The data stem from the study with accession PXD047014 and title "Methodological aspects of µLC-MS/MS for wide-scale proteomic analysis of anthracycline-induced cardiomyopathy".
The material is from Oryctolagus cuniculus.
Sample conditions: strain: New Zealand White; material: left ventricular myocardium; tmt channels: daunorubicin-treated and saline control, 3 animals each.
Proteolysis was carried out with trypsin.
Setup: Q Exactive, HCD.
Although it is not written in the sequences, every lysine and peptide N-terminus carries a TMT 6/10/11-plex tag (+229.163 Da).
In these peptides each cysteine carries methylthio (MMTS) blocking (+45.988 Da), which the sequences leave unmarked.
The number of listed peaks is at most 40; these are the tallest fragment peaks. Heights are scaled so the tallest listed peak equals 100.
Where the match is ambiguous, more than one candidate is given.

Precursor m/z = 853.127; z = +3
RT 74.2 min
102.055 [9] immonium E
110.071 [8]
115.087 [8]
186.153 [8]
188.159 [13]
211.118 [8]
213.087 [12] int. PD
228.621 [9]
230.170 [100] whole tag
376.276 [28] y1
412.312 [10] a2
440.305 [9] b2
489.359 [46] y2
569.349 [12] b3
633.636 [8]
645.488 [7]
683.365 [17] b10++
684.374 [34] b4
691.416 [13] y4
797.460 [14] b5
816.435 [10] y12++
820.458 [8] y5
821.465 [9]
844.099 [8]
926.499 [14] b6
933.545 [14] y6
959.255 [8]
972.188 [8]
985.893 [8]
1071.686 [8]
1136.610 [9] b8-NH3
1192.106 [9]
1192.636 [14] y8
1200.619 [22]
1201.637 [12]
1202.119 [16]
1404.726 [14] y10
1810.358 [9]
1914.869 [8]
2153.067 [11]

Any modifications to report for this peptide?
Modifications to report: none.

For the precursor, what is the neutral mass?
In daltons, 2556.359, from (m/z − 1.00728) × 3.

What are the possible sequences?
* PLEDIEARPDMQLESDLK	0.99

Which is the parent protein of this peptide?
Supervillin (SVIL, G1T085), residues 1172 to 1189.

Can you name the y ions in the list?
y1, y2, y4, y5, y6, y8, y10 and y12.

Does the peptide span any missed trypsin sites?
No, none.

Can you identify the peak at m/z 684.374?
The peak at m/z 684.374 is the ion b4, which here means the first 4 residues (PLED), charge 1+.